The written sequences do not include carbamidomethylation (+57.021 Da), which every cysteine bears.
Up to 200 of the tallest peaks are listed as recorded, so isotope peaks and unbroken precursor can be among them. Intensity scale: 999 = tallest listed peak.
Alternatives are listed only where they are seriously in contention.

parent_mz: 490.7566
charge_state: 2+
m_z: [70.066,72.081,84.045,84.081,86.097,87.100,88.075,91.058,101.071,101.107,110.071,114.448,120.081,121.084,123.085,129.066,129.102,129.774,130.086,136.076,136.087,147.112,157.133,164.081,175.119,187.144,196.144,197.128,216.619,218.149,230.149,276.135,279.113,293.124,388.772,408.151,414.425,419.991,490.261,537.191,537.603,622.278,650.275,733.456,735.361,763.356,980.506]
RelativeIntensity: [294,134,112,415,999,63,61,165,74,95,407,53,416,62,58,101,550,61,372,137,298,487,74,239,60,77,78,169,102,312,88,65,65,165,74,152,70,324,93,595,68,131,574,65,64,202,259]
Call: (+26)-HEDELLAK
Match probability: 0.90
Not ruled out: none close
PTMs: an acetaldehyde adduct on the N-terminus
Theoretical neutral mass: 979.4975 Da
Backbone bonds with an ion: 7 of 7
Protein: Myosin-9 (Myh9, Q62812)
Location: 843-850
Neutral mass: 979.499 Da
Residues whose order the peaks leave open: none
Fragment ions:
84.045,immonium E-H2O
84.081,immonium K-NH3
86.097,immonium L/I
87.100,immonium L/I 13C
101.107,immonium K
110.071,immonium H
129.102,y(1)-H2O
130.086,y(1)-NH3
136.087,a(1)
147.112,y(1)
164.081,b(1)
218.149,y(2)
293.124,b(2)
408.151,b(3)
537.191,b(4)
622.278,a(5)
650.275,b(5)
735.361,a(6)
763.356,b(6)
980.506,prec

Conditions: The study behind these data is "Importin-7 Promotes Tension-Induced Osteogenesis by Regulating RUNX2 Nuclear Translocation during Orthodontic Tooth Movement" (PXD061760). Sample species: Rattus norvegicus. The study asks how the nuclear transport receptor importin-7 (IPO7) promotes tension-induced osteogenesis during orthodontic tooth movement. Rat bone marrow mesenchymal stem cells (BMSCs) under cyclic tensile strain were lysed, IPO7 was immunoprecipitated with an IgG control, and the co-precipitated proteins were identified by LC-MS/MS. Sample details: material: bone marrow mesenchymal stem cells (lysate); pull-down: IgG control; extract: immunoprecipitate. Digested with trypsin. Analysis was carried out on Q Exactive. These are deconvoluted peaks, so an ion of higher charge, the precursor included, can appear at its 1+ m/z.